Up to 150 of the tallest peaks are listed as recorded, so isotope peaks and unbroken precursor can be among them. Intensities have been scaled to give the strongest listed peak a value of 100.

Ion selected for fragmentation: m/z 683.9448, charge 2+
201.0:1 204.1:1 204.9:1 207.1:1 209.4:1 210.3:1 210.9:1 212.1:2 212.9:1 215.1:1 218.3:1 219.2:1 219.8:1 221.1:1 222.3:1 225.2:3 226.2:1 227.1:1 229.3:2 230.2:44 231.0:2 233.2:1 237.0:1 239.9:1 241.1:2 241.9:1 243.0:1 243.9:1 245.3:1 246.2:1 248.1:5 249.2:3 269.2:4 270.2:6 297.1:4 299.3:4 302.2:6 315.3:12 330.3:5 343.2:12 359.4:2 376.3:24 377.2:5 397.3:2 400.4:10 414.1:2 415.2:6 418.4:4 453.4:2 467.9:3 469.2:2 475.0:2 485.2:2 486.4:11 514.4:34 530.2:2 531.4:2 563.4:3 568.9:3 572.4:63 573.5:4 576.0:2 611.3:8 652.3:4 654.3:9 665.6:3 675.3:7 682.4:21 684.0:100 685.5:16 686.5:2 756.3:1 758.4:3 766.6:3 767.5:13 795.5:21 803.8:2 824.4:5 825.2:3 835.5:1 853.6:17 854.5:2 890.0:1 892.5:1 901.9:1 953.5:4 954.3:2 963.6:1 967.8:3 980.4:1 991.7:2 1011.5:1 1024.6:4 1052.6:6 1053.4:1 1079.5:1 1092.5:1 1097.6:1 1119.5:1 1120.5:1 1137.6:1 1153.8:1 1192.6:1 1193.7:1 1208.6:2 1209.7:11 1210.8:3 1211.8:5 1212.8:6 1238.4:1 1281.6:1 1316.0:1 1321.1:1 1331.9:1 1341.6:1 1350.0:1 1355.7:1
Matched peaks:
376.3: y1 +K(tmt)
572.4: y3 +PV
853.6: y6 +PAL
1024.6: y8 +GN
400.4: b2 +(tmt)-LG
514.4: b3 +N
611.3: b4 +P
795.5: b6 +AL
991.7: b8 +PV
835.5: y6-H2O
315.3: a1
486.4: a3
654.3: a5
767.5: a6
343.2: b1 or y4^2
377.2: y1 M+1
573.5: y3 M+1
854.5: y6 M+1
Peptide matches:
#1 (tmt)-LGNPALPVK(tmt) (almost certain, 99%)
Mods: a TMT 6/10/11-plex tag on the N-terminus and a TMT 6/10/11-plex tag on K9
Formula: C58[13C]8H113N13[15N]2O15
Mass error: +0.1 ppm
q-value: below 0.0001
Protein: CUB domain-containing protein 1 (Cdcp1, Q5U462)
Protein positions: 46-54
Species: Mus musculus
Measured neutral mass: 1365.875 Da
Residues the ladder does not order: A5-L6, P7-V8

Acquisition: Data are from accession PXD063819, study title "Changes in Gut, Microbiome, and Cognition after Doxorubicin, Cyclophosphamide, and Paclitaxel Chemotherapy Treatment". Source organism: Mus musculus. The digest was prepared with trypsin. Instrument: Orbitrap Eclipse. MS2 resolution: low (0.5 m/z tolerance).